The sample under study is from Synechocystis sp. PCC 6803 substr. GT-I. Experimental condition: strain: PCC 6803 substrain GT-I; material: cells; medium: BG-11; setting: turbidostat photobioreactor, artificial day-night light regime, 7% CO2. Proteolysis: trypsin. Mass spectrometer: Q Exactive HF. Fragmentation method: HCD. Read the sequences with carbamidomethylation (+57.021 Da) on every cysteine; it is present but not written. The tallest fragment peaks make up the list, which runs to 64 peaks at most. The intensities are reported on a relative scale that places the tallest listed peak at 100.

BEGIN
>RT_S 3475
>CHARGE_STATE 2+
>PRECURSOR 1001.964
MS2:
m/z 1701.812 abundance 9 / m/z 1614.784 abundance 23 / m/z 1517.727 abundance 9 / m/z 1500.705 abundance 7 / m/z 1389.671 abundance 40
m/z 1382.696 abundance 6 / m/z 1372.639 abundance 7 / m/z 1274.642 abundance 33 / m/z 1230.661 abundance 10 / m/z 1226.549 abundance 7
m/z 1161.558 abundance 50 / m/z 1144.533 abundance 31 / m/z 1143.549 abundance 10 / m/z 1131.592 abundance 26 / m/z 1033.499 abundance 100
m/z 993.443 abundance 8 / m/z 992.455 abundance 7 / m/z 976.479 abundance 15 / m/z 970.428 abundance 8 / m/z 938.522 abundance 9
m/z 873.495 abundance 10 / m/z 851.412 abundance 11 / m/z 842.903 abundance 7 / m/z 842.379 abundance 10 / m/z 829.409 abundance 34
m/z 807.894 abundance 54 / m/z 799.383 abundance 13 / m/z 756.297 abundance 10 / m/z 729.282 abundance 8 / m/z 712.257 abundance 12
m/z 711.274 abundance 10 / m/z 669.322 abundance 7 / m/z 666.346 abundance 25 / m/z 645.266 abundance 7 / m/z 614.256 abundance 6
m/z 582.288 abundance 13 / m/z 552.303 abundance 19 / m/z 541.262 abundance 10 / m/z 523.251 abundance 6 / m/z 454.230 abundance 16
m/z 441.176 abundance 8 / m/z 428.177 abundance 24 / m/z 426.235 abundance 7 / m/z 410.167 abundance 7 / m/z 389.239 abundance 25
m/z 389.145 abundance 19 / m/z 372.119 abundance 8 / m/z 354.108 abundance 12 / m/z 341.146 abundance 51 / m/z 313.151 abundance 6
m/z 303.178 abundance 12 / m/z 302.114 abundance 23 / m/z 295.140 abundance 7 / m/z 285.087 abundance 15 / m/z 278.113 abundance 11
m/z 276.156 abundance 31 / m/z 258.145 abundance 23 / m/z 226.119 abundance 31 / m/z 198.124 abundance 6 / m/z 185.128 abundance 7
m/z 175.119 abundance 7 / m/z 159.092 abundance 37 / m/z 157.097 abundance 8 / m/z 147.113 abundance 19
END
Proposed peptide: WDSPQDLQGFYNYIEK
P(correct): 99%
Close rivals: n/a
Modified residues: none
Monoisotopic mass: 2001.9109 Da
Protein: Slr6012 protein (slr6012, Q6YRT3)
Location: 454-469
Protein's organism: Synechocystis sp.
Stretches of unproven order: W1-D2
Peaks accounted for: 147.113 y1, 159.092 imm(W), 198.124 int PQ-CO, 226.119 int PQ, 258.145 y2-H2O, 276.156 y2, 278.113 int YN, 295.140 int SPQ-H2O, 302.114 b2, 313.151 int SPQ, 341.146 int PQD, 389.145 b3, 389.239 y3, 428.177 int DSPQ, 441.176 int YNY, 454.230 int PQDL, 552.303 y4, 582.288 int PQDLQ, 614.256 b5, 666.346 y5, 711.274 b6-H2O, 712.257 b6-NH3, 729.282 b6, 799.383 y13-NH3(2+), 807.894 y13(2+), 829.409 y6, 842.903 y14-NH3(2+), 851.412 y14(2+), 970.428 b8, 976.479 y7, 993.443 parent-NH3(2+), 1033.499 y8, 1143.549 y9-H2O, 1144.533 y9-NH3, 1161.558 y9, 1274.642 y10, 1372.639 y11-NH3, 1389.671 y11, 1500.705 y12-NH3, 1517.727 y12, 1614.784 y13, 1701.812 y14